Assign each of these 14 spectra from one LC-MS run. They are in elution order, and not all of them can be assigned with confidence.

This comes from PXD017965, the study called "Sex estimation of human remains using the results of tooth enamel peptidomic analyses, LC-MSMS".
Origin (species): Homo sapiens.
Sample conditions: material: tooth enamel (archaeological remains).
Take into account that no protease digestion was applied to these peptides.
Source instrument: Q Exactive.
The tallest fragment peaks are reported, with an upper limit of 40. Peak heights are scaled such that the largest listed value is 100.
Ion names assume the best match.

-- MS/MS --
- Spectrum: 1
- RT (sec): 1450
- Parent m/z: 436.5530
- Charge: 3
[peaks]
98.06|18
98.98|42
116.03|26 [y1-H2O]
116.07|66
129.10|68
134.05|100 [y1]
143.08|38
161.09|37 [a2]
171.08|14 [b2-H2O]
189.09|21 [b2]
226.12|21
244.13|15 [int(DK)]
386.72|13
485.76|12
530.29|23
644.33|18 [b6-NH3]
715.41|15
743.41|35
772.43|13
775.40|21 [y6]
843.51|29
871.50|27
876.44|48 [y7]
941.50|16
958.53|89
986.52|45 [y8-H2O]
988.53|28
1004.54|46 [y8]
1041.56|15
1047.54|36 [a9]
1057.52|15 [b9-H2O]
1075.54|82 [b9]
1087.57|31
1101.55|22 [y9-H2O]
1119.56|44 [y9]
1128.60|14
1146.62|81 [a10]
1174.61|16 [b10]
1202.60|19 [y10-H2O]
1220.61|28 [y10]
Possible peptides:
- STDKTKREEVD (very high)
Mods: none
Matched intensity: 55%
Bonds covered: 7 of 10
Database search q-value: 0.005
From protein: Amelogenin, X isoform (AMELX, Q99217)

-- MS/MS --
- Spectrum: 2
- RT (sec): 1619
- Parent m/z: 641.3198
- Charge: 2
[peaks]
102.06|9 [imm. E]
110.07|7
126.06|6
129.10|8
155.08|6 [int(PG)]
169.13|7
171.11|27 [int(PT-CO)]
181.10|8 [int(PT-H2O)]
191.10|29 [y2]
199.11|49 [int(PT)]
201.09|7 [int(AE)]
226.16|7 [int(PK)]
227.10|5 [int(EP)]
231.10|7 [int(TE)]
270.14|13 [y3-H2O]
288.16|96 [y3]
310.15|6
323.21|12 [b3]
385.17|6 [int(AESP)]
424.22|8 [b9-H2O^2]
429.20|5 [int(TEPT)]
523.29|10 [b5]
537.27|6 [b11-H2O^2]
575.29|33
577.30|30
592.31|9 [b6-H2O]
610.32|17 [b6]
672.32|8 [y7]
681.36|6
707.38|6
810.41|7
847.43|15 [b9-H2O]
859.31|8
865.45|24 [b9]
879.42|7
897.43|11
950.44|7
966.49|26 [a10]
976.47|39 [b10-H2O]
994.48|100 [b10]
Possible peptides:
- PPKAESPGTEPTA (very high)
Mods: none
Matched intensity: 79%
Bonds covered: 6 of 12
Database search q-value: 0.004
From protein: Enamelin (ENAM, Q9NRM1)

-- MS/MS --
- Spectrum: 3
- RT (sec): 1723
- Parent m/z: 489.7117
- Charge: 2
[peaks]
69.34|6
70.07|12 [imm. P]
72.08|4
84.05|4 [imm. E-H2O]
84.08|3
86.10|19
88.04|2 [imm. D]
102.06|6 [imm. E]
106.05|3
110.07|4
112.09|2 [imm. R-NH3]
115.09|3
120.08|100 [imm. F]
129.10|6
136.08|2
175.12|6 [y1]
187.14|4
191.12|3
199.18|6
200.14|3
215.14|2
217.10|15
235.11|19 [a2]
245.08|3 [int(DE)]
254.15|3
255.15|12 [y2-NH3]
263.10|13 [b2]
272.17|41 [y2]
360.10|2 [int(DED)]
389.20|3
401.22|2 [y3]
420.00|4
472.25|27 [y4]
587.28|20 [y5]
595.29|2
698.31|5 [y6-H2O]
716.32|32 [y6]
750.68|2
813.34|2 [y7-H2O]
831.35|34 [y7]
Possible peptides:
- FDEDAEPR (very high)
Mods: none
Matched intensity: 78%
Bonds covered: 7 of 7
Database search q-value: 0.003
From protein: 45 kDa calcium-binding protein (SDF4, Q9BRK5)

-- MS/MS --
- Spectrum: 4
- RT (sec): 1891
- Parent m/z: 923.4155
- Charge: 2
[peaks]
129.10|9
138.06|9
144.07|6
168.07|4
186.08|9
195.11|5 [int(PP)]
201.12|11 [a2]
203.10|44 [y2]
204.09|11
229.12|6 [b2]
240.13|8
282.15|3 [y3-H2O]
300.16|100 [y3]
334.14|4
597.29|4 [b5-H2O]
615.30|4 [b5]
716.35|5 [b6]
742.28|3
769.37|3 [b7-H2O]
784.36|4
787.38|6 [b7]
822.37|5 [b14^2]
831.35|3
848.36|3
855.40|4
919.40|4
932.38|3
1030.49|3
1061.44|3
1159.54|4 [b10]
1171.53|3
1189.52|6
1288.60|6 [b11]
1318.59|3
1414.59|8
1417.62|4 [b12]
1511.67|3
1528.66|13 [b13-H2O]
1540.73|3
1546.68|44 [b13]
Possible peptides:
- DIEKETAKDEEEEPPS (very high)
Mods: none
Matched intensity: 70%
Bonds covered: 9 of 15
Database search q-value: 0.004
From protein: Disintegrin and metalloproteinase domain-containing protein 9 (ADAM9, Q13443)

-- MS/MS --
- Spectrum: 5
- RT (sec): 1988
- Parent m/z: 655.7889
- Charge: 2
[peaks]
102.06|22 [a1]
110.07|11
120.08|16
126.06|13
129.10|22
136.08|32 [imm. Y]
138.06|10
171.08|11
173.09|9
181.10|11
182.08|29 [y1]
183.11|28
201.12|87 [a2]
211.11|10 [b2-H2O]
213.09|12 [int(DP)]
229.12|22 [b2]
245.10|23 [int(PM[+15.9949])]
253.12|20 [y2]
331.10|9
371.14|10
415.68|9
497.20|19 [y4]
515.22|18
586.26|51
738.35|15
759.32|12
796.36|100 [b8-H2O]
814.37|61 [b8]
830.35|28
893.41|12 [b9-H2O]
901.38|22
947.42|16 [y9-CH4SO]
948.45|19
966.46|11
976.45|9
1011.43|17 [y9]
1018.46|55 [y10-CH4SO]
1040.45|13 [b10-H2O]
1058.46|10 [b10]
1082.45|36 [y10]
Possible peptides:
- EVAGGREDPM[+15.9949]AY (high)
Mods: oxidation on M10
Matched intensity: 63%
Bonds covered: 5 of 11
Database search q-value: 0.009
From protein: Ameloblastin (AMBN, Q9NP70)

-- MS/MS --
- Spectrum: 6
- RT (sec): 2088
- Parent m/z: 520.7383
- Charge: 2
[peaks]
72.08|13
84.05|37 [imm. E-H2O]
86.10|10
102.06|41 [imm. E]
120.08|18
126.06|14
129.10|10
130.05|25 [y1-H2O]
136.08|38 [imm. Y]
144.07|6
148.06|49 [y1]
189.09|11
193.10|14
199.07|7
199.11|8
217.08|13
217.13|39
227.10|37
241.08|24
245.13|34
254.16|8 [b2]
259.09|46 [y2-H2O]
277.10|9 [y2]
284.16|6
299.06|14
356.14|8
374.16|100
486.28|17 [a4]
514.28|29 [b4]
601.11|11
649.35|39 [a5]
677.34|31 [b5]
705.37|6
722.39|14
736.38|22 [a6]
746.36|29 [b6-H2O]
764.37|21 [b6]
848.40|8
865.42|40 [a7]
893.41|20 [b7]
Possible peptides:
- RPPYYSEE (high)
Mods: none
Matched intensity: 54%
Bonds covered: 5 of 7
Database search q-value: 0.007
From protein: Enamelin (ENAM, Q9NRM1)

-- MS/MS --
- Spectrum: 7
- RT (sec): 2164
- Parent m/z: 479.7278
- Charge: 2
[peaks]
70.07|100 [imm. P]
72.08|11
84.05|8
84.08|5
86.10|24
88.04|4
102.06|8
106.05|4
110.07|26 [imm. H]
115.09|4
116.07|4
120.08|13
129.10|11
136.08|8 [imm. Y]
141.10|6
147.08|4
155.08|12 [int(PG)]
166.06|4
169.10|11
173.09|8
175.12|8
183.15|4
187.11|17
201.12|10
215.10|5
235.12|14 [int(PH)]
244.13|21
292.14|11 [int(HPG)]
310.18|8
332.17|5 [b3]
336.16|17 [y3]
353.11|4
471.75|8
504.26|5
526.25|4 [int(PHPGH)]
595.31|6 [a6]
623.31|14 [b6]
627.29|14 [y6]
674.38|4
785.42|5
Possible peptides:
- PPHPGHPGY (low)

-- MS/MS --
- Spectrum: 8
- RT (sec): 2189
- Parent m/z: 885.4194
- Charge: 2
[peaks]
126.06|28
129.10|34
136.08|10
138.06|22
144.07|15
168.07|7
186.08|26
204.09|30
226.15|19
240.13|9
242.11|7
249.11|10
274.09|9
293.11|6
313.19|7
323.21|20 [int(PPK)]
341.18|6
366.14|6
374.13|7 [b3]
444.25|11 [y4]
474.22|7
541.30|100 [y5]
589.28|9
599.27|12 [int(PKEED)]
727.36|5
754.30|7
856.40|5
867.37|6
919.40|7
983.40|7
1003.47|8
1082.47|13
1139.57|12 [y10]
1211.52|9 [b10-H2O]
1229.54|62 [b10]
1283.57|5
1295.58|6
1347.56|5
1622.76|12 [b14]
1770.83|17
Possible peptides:
- [-17.0265]-QDFEKPKEEDPPKAE (high)
Mods: cyclisation to pyroglutamate on the N-terminus
Matched intensity: 41%
Bonds covered: 5 of 14
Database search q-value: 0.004
From protein: Enamelin (ENAM, Q9NRM1)

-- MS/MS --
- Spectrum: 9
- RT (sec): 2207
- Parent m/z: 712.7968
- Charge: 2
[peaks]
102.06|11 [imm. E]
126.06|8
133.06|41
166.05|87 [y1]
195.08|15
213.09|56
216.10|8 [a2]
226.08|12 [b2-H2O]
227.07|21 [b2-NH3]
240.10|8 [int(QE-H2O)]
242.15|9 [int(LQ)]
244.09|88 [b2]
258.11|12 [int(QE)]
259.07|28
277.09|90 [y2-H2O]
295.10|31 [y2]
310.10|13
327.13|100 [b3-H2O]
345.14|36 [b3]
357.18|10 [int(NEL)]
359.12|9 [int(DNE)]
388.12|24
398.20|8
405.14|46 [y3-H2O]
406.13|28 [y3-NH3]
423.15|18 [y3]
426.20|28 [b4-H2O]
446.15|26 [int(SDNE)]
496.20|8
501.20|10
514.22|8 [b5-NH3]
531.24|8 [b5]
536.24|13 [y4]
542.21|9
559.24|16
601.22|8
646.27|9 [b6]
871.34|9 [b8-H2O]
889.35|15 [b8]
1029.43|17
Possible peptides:
- DQTVSDNELQEM[+15.9949] (very high)
Mods: oxidation on M12
Matched intensity: 74%
Bonds covered: 8 of 11
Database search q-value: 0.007
From protein: Clusterin (CLU, P10909)

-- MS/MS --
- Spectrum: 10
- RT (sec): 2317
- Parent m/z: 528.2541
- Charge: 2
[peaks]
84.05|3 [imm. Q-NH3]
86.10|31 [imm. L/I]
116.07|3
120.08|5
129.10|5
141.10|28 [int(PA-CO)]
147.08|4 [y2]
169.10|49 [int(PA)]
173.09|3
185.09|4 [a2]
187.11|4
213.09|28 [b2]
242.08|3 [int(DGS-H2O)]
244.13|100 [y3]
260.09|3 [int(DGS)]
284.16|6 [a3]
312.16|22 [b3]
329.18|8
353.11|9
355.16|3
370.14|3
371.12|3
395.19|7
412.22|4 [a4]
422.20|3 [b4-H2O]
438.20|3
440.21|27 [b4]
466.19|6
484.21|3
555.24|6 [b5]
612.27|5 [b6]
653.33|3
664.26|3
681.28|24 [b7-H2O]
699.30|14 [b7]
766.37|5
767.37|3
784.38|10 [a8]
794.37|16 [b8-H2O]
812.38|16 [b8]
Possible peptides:
- PDVQDGSLPAG (very high)
Mods: none
Matched intensity: 84%
Bonds covered: 8 of 10
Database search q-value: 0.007
From protein: Amelotin (AMTN, Q6UX39)

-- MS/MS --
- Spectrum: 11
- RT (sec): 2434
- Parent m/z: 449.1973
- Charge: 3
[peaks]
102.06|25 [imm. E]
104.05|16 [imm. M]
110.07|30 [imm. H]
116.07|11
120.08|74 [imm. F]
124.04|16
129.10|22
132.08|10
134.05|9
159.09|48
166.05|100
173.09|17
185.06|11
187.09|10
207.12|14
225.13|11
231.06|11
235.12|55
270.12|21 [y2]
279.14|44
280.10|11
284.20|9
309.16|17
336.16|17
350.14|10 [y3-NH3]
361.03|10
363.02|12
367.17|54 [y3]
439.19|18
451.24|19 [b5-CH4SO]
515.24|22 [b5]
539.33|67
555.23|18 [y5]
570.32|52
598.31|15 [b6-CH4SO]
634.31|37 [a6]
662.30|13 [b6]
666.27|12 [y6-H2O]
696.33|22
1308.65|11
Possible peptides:
- GM[+15.9949]RPGFEGMPHN (high)
Mods: oxidation on M2
Matched intensity: 36%
Bonds covered: 5 of 11
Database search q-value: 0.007
From protein: Ameloblastin (AMBN, Q9NP70)

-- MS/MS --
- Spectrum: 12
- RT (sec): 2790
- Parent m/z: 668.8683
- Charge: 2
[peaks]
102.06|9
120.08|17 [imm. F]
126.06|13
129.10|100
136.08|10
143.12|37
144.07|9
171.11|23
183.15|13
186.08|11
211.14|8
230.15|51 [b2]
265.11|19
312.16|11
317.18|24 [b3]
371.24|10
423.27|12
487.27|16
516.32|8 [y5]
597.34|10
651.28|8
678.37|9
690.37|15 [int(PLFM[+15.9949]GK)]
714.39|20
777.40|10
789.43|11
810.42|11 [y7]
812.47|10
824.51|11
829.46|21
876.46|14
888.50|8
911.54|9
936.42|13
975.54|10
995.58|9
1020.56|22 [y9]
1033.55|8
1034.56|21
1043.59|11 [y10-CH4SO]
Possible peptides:
- TKSPLFM[+15.9949]GKVVN (high)
Mods: oxidation on M7
Matched intensity: 24%
Bonds covered: 4 of 11
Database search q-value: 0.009
From protein: Alpha-1-antitrypsin (SERPINA1, P01009)

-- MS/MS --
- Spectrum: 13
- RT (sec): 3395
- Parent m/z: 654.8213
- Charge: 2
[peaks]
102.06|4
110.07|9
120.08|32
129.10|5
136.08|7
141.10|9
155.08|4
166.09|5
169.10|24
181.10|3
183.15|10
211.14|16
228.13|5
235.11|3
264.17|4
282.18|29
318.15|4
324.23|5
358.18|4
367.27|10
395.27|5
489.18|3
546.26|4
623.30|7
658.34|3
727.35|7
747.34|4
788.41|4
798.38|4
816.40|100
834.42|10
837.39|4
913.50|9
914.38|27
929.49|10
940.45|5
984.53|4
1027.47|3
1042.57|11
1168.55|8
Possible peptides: unassigned

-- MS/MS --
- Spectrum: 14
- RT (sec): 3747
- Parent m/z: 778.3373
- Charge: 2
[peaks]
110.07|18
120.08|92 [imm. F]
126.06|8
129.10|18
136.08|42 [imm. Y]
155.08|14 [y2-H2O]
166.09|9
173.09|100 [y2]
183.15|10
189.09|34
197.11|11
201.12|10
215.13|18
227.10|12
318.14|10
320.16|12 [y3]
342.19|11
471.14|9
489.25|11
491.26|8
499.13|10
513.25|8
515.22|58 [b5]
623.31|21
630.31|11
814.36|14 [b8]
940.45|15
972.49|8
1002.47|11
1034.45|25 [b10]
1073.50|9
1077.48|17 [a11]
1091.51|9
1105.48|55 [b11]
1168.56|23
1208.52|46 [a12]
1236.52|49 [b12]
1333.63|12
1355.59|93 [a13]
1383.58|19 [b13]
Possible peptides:
- GGREDPMAYGAMFPG (high)
Mods: none
Matched intensity: 66%
Bonds covered: 6 of 14
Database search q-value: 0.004
From protein: Ameloblastin (AMBN, Q9NP70)